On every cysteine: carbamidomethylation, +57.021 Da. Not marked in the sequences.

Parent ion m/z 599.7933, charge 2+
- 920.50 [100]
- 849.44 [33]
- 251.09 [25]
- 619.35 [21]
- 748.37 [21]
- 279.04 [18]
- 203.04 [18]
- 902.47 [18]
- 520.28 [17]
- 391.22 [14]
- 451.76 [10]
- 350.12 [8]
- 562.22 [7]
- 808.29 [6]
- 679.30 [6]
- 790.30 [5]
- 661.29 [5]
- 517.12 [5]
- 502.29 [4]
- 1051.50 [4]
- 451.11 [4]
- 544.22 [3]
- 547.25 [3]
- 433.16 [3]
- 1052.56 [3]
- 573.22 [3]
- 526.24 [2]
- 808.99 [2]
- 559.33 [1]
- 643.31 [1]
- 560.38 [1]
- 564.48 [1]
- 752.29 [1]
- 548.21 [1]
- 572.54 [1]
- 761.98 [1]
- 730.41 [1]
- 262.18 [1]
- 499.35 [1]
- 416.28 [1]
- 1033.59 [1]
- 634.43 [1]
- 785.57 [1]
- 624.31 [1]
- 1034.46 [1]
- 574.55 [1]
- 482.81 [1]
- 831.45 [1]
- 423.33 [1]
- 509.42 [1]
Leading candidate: FMATEVEPFK
Confidence in the match: 99%
PTMs: none
Molecular formula: C56H83N11O16S
Calculated monoisotopic mass: 1197.5740 Da
Error: -1.6 ppm
Matched intensity: 84%
Cleavages seen: 7 of 9
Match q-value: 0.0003
Neutral mass: 1197.572 Da
Order not shown by the fragments: P8-K10
Assigned peaks: {"a2+": 251.09, "b2+": 279.04, "b3+": 350.12, "y3+": 391.22, "b4-H2O+": 433.16, "b4+": 451.11, "y8-H2O++": 451.76, "y4-H2O+": 502.29, "y4+": 520.28, "y9++": 526.24, "b5-H2O+": 562.22, "y5+": 619.35, "b6-H2O+": 661.29, "b6+": 679.30, "y6+": 748.37, "b7-H2O+": 790.30, "b7+": 808.29, "y7+": 849.44, "y8-H2O+": 902.47, "y8+": 920.50, "y9+": 1051.50}

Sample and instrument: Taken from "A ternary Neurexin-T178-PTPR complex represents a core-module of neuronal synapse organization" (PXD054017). The study's record names Mus musculus and Rattus norvegicus. Sample details: material: brain membrane fraction; genotype: NRX3 knockout; treatment: affinity purification with anti-NRX3; method: Orbitrap Elite, CID top10. Peptides were generated by digestion with trypsin. Fragmentation method: CID. Fragment masses are of low resolution, good to about 0.5 m/z.